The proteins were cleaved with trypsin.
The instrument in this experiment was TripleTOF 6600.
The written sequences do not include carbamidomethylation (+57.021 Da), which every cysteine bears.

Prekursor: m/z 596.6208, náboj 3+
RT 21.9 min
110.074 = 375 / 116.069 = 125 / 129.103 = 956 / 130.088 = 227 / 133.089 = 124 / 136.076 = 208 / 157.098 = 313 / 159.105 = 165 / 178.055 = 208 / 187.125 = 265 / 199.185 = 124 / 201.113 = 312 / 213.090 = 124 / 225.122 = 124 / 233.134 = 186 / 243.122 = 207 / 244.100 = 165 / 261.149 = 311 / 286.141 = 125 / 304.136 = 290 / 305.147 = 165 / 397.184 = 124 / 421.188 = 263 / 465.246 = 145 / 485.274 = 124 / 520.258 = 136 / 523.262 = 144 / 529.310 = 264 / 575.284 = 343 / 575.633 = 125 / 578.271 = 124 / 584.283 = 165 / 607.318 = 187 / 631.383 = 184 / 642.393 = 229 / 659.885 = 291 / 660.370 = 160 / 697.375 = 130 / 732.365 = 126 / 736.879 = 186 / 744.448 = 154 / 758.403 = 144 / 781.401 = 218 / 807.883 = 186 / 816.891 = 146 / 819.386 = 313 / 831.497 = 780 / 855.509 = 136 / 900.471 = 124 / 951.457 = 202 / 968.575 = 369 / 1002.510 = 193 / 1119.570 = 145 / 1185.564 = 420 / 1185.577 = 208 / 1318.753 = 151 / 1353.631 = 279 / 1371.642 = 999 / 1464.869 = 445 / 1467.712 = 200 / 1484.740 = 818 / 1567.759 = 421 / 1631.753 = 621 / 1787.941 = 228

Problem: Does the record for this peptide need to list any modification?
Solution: Yes, record oxidation on M3.

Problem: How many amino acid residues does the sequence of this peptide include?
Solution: 14 residues.

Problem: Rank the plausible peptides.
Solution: GVM[+15.9949]LWGWREHVCNK
Reliability: 0.99

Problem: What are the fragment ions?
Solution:
mz,ion
110.074,H immonium
129.103,a(2)
130.088,y(1)-NH3
157.098,b(2)
304.136,b(3)
421.188,y(3)
520.258,y(4)
584.283,y(9)-H2O^2
807.883,y(12)-NH3^2
1002.510,b(8)
1185.564,y(9)
1353.631,y(10)-H2O
1371.642,y(10)
1467.712,y(11)-NH3
1484.740,y(11)
1567.759,y(12)-CH4SO
1631.753,y(12)

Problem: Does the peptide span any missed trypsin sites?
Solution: missed=1; after R8.

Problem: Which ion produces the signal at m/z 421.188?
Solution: At m/z 421.188: y(3), corresponding to the last 3 residues (CNK), charge 1+.

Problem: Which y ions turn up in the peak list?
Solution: y3, y4, y9, y10, y11 and y12.